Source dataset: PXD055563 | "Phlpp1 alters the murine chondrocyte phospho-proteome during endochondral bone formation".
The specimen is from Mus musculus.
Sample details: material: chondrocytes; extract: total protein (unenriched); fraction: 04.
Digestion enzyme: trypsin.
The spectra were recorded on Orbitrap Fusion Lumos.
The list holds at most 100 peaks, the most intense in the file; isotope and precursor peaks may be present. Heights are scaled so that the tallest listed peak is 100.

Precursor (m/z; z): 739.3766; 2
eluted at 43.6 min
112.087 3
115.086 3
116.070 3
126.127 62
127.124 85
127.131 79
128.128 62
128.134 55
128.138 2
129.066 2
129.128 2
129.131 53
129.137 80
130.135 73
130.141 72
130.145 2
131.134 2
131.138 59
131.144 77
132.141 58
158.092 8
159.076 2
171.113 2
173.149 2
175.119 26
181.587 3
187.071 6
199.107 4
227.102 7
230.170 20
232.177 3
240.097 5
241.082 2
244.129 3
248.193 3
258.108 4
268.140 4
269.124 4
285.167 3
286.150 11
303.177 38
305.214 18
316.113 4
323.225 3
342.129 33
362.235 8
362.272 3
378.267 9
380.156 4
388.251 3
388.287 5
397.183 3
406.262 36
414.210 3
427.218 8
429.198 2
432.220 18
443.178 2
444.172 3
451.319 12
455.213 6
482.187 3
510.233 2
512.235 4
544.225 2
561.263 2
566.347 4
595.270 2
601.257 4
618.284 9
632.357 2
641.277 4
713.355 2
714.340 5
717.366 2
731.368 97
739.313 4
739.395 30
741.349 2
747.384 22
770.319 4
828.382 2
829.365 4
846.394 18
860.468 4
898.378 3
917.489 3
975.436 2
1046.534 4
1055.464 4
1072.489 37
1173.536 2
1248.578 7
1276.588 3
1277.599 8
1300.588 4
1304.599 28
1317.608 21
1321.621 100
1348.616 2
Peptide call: (+304.21)-TPEDIGEEQR (99%)
Chemical formula: C55[13C]7H101N15[15N]2O24
Monoisotopic mass: 1476.7381 Da
Intensity explained: 80%
Protein's organism: Mus musculus
Neutral mass: 1476.739 Da
Order not shown by the fragments: none
Fragment ions:
m/z 112.087: imm. R-NH3
m/z 126.127: tag reporter
m/z 127.124: tag reporter
m/z 127.131: tag reporter
m/z 128.128: tag reporter
m/z 128.134: tag reporter
m/z 128.138: tag reporter
m/z 129.128: tag reporter
m/z 129.131: tag reporter
m/z 129.137: tag reporter
m/z 130.135: tag reporter
m/z 130.141: tag reporter
m/z 130.145: tag reporter
m/z 131.134: tag reporter
m/z 131.138: tag reporter
m/z 131.144: tag reporter
m/z 132.141: tag reporter
m/z 158.092: y1-NH3
m/z 159.076: internal GE-CO
m/z 171.113: internal IG
m/z 175.119: y1
m/z 187.071: internal GE
m/z 199.107: internal PE-CO
m/z 227.102: internal PE
m/z 240.097: internal EQ-H2O
m/z 258.108: internal EQ
m/z 285.167: y2-H2O
m/z 286.150: y2-NH3
m/z 303.177: y2
m/z 305.214: intact tag
m/z 316.113: internal GEE
m/z 342.129: internal PED
m/z 378.267: a1
m/z 406.262: b1
m/z 414.210: y3-H2O
m/z 429.198: internal IGEE
m/z 432.220: y3
m/z 444.172: internal GEEQ
m/z 455.213: internal PEDI
m/z 512.235: internal PEDIG
m/z 561.263: y4
m/z 601.257: y5-NH3
m/z 618.284: y5
m/z 632.357: b3
m/z 641.277: internal PEDIGE
m/z 713.355: y6-H2O
m/z 714.340: y6-NH3
m/z 731.368: y6
m/z 747.384: b4
m/z 828.382: y7-H2O
m/z 829.365: y7-NH3
m/z 846.394: y7
m/z 860.468: b5
m/z 917.489: b6
m/z 975.436: y8
m/z 1046.534: b7
m/z 1055.464: y9-NH3
m/z 1072.489: y9